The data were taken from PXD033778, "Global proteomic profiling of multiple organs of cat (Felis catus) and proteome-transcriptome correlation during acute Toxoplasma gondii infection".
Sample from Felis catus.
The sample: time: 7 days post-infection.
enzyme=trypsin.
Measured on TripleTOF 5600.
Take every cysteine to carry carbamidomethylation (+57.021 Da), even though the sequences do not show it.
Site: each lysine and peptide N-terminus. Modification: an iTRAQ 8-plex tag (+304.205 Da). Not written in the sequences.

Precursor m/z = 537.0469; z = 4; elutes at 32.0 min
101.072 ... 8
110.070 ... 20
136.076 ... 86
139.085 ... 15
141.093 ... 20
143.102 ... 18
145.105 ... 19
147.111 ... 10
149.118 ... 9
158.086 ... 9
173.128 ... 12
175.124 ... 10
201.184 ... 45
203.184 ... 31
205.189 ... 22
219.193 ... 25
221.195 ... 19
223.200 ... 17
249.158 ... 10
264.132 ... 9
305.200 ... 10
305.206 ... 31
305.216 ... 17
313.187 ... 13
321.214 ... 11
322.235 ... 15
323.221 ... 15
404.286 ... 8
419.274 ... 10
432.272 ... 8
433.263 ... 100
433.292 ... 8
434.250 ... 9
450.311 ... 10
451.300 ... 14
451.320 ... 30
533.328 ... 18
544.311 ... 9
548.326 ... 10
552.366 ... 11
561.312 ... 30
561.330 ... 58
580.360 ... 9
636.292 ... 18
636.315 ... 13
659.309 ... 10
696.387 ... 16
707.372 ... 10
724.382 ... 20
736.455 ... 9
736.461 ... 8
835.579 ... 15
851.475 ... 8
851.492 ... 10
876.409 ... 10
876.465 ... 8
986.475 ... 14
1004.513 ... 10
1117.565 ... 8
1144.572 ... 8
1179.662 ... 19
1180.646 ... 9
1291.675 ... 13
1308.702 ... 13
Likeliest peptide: QQYLQSIEDREK
Confidence: 0.99
Mods: only the fixed ones
Formula: C79[13C]14H153N25[15N]2O30
Mass error: -4.8 ppm
Explained intensity: 23%
Bond coverage: 7 of 11
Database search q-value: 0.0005
Protein match: Succinate dehydrogenase [ubiquinone] iron-sulfur subunit, mitochondrial (SDHB, A0ABI7ZAK4)
Position in protein: 169-180
Observed mass: 2144.158 Da
Residues the ladder does not order: Q1-Q2, Y3-L4, S6-E8
Identified fragments: 451.320 -> y1, 580.360 -> y2, 736.461 -> y3, 851.492 -> y4, 1180.646 -> y7, 1308.702 -> y8, 561.330 -> b2, 1291.675 -> y8-NH3, 707.372 -> b3-NH3, 101.072 -> imm Q, 136.076 -> imm Y